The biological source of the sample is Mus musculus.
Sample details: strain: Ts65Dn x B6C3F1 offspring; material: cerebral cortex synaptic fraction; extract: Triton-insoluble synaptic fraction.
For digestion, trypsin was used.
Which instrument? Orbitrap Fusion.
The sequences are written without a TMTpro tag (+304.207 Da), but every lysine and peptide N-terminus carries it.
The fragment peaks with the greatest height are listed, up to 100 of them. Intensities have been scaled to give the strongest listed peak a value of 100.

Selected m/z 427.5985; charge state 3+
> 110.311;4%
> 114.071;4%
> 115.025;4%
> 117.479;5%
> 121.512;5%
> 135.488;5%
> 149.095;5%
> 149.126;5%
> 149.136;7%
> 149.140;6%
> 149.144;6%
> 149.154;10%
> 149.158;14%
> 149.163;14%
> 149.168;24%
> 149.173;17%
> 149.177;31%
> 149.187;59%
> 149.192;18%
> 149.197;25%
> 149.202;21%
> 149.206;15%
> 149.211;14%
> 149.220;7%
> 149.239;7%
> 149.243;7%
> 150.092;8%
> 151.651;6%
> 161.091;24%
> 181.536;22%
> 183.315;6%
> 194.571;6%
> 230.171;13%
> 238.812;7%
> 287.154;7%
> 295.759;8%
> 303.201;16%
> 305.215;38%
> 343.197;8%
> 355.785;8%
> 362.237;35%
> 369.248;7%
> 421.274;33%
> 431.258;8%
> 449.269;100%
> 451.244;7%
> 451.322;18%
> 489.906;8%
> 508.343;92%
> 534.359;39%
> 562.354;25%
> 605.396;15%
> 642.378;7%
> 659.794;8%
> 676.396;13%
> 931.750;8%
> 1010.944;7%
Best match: GSLNPGK (very high, 98%)
Modifications: only the fixed ones
Formula: C44[13C]14H99N11[15N]4O16
Calculated monoisotopic mass: 1279.7745 Da
Matched intensity: 46%
Bond coverage: 6 of 6
Observed mass: 1279.774 Da
Peak identities: b2 = 449.269 | y2 = 508.343 | a3 = 534.359 | cleaved tag = 305.215 | b1 = 362.237 | a2 = 421.274 | b3 = 562.354 | y1 = 451.322 | y3²⁺ = 303.201 | y3 = 605.396 | b4 = 676.396 | b2-H2O = 431.258